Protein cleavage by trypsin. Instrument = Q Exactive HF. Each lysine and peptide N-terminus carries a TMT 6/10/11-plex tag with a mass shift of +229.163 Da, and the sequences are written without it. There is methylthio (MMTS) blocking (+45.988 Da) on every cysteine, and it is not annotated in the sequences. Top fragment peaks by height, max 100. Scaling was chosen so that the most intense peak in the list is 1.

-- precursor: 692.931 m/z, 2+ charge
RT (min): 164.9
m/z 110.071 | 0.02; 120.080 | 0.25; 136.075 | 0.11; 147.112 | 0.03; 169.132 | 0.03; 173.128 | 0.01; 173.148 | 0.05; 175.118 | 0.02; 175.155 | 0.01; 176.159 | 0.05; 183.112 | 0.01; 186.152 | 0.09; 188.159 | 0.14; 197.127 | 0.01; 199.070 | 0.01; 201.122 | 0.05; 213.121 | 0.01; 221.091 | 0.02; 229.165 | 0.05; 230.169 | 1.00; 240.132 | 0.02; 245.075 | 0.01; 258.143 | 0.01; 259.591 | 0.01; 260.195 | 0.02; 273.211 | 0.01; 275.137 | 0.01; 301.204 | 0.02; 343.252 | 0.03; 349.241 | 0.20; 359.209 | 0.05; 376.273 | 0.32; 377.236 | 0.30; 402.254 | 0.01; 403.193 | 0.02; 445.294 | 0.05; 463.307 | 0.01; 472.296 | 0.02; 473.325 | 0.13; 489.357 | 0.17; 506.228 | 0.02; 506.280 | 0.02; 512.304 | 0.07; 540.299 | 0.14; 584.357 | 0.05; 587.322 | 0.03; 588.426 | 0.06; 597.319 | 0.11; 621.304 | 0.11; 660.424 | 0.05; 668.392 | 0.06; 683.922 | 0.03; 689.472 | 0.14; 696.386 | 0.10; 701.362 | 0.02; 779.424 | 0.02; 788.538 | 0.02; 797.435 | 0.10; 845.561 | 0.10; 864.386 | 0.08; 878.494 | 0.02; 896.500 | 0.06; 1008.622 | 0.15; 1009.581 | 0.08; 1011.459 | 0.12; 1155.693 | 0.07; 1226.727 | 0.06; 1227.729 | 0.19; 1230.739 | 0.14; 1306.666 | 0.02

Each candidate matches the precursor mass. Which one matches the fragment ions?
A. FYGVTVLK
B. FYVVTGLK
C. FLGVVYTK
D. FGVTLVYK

Select A (FYGVTVLK). Ion matches (b and y): 14 for A, 8 for B, 4 for C and 4 for D.

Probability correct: 99%
Annotated peaks:
  376.273 y1
  489.357 y2
  588.426 y3
  689.472 y4
  788.538 y5
  845.561 y6
  1008.622 y7
  377.236 b1
  540.299 b2
  597.319 b3
  696.386 b4
  797.435 b5
  896.500 b6
  1009.581 b7
  779.424 b5-H2O
  878.494 b6-H2O
  349.241 a1
  512.304 a2
  668.392 a4
  683.922 prec-H2O(2+)
  173.128 internal VT-CO
  183.112 internal VT-H2O
  201.122 internal VT
  221.091 internal YG
  240.132 internal GVT-H2O
  258.143 internal GVT
  120.080 imm. F
  136.075 imm. Y
  230.169 cleaved tag